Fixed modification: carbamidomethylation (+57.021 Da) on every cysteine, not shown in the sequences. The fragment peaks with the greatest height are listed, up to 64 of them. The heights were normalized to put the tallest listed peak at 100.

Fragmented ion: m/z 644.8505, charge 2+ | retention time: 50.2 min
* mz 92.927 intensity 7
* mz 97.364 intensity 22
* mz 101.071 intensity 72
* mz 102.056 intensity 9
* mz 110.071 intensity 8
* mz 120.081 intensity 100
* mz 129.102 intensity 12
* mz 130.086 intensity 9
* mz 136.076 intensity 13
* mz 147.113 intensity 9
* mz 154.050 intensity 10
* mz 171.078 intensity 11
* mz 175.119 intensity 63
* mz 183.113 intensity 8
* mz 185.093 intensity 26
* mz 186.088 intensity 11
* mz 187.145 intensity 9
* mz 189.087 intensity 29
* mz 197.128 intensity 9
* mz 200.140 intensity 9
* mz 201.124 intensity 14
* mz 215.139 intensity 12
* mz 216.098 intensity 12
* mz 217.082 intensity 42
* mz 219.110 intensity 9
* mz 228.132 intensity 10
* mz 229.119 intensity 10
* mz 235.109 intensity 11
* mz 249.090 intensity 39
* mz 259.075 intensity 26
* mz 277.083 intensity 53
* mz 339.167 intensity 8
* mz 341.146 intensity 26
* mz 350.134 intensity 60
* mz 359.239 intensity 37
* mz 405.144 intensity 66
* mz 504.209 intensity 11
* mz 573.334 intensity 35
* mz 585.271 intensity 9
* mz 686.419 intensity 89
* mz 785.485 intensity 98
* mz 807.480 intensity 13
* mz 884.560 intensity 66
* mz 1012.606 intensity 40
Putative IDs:
  M(ox)EQVVIVDAIR 99%
Calculated monoisotopic mass: 1287.6857 Da
Bonds covered: 7 of 10
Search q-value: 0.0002
Taxon: Escherichia coli
Ions assigned:
* mz 92.927 intensity 7 = none
* mz 97.364 intensity 22 = none
* mz 101.071 intensity 72 = immonium Q
* mz 102.056 intensity 9 = immonium E
* mz 110.071 intensity 8 = none
* mz 120.081 intensity 100 = none
* mz 129.102 intensity 12 = none
* mz 130.086 intensity 9 = none
* mz 136.076 intensity 13 = none
* mz 147.113 intensity 9 = none
* mz 154.050 intensity 10 = none
* mz 171.078 intensity 11 = none
* mz 175.119 intensity 63 = y1+
* mz 183.113 intensity 8 = none
* mz 185.093 intensity 26 = none
* mz 186.088 intensity 11 = none
* mz 187.145 intensity 9 = none
* mz 189.087 intensity 29 = none
* mz 197.128 intensity 9 = none
* mz 200.140 intensity 9 = int QV-CO
* mz 201.124 intensity 14 = none
* mz 215.139 intensity 12 = none
* mz 216.098 intensity 12 = none
* mz 217.082 intensity 42 = none
* mz 219.110 intensity 9 = none
* mz 228.132 intensity 10 = int QV
* mz 229.119 intensity 10 = none
* mz 235.109 intensity 11 = none
* mz 249.090 intensity 39 = a2+
* mz 259.075 intensity 26 = b2-H2O+
* mz 277.083 intensity 53 = b2+
* mz 339.167 intensity 8 = none
* mz 341.146 intensity 26 = b3-CH4SO+
* mz 350.134 intensity 60 = none
* mz 359.239 intensity 37 = y3+
* mz 405.144 intensity 66 = b3+
* mz 504.209 intensity 11 = b4+
* mz 573.334 intensity 35 = y5+
* mz 585.271 intensity 9 = b5-H2O+
* mz 686.419 intensity 89 = y6+
* mz 785.485 intensity 98 = y7+
* mz 807.480 intensity 13 = none
* mz 884.560 intensity 66 = y8+
* mz 1012.606 intensity 40 = y9+

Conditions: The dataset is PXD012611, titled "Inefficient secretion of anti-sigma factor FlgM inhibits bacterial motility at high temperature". The sample was taken from Escherichia coli. Conditions of this sample: run type: fraction series; material: cells; pool: peptides of all growth temperatures (37°C and 42°C); extract: high pH reversed-phase peptide fraction. Digestion of the proteins employed trypsin. Spectra from Q Exactive.